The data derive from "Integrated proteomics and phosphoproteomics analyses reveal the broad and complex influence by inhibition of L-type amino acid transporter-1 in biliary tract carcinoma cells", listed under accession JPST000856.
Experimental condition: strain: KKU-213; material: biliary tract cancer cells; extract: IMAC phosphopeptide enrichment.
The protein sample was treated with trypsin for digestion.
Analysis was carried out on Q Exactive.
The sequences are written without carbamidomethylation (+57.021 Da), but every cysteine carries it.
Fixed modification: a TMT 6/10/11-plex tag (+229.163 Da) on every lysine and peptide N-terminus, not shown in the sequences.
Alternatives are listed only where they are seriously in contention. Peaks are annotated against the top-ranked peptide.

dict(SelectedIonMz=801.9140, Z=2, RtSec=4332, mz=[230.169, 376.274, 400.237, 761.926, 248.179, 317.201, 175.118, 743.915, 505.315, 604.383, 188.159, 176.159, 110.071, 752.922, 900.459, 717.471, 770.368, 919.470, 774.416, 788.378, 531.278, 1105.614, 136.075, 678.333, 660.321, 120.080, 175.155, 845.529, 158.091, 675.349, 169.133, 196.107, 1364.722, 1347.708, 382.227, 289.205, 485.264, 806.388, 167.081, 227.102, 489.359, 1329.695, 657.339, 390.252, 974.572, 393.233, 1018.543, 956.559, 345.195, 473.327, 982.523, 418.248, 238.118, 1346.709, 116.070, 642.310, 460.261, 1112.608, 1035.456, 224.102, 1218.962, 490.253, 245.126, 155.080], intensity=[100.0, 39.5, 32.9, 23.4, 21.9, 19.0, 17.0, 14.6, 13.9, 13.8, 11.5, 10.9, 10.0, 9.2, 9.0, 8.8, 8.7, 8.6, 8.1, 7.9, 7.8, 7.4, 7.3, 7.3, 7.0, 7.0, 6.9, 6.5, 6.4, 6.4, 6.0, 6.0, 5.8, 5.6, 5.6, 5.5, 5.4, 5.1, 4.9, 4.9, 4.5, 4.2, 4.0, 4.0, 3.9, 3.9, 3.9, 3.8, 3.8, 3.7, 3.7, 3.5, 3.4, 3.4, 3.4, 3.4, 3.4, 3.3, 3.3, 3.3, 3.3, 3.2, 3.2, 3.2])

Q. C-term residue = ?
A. K (lysine).

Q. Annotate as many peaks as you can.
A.
y1 376.274
y2 505.315
y3 604.383
y4 717.471
y5 845.529
y6 974.572
y7 1105.614
b1 317.201
y6-H2O 956.559
b2-H3PO4 400.237
b3-H3PO4 531.278
b4-H3PO4 660.321
b5-H3PO4 788.378
a1 289.205
precursor-H3PO4++ 752.922
tag ion 230.169

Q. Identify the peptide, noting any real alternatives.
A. ST(ph)MEQLVEK
Match confidence: 98%

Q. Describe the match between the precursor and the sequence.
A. The theoretical value, m/z 801.9144, yields a relative error of -0.4 ppm.

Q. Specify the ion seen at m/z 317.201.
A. m/z 317.201 corresponds to b1, i.e. the first residue (S), charge 1+.

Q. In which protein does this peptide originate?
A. Myotubularin-related protein 13 (SBF2, Q86WG5), residues 1104 to 1112.

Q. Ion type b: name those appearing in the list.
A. b1.